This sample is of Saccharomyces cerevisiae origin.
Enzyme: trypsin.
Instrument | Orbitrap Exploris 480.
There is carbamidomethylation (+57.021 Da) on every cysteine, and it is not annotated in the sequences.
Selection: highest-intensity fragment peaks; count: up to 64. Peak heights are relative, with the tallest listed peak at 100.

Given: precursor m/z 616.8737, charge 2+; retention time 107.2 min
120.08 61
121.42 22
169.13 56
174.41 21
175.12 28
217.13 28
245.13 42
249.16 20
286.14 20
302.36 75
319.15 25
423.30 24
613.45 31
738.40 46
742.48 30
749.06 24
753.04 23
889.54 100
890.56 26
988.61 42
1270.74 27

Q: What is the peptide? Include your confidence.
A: FPVFEVIILR
How sure: 99%

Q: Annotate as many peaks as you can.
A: 120.08 [Imm-F], 175.12 [y1], 217.13 [a2], 245.13 [b2], 613.45 [y5], 742.48 [y6], 889.54 [y7], 988.61 [y8]

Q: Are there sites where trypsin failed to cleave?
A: Count: 0.

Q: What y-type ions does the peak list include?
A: y1, y5, y6, y7 and y8.